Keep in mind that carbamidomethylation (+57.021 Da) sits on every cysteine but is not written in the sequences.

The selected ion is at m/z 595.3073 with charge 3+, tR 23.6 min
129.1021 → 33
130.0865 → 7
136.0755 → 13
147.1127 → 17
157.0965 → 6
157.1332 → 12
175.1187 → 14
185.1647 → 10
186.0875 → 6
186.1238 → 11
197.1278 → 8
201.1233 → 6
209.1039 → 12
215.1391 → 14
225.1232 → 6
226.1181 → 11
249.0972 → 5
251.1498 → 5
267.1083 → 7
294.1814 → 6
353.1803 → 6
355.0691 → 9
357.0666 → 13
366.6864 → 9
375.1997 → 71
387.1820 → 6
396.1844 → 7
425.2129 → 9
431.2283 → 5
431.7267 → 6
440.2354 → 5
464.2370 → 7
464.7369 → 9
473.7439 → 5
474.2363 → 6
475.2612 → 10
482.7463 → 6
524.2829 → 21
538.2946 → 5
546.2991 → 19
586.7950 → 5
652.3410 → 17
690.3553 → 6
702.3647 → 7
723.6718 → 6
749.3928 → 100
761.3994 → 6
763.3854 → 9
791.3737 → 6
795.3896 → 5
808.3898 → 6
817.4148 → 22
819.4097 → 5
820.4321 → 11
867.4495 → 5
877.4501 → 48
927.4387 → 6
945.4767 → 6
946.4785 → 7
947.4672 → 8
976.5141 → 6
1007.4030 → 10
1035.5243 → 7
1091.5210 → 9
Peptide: EHKVEANVGAPQVSYR 0.99
Mass error: -0.7 ppm
Matched intensity: 58%
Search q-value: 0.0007
Precursor neutral mass: 1782.900 Da
Order not fixed by the main ion series: E1-H2, K3-N7, S14-Y15
Fragment assignments:
m/z 175.1187: y1 +R
m/z 425.2129: y3 +SY
m/z 524.2829: y4 +V
m/z 652.3410: y5 +Q
m/z 749.3928: y6 +P
m/z 375.1997: y6++
m/z 820.4321: y7 +A
m/z 877.4501: y8 +G
m/z 976.5141: y9 +V
m/z 267.1083: b2 +EH
m/z 808.3898: b7
m/z 482.7463: b9++ +VG
m/z 1035.5243: b10 +A
m/z 366.6864: y6-NH3++
m/z 249.0972: b2-H2O
m/z 791.3737: b7-NH3
m/z 396.1844: b7-NH3++
m/z 946.4785: b9-H2O
m/z 947.4672: b9-NH3
m/z 473.7439: b9-H2O++
m/z 474.2363: b9-NH3++
m/z 129.1021: internal VG-CO
m/z 157.0965: internal VG
m/z 186.0875: internal AN
m/z 226.1181: internal PQ
m/z 136.0755: imm. Y

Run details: Protease: trypsin.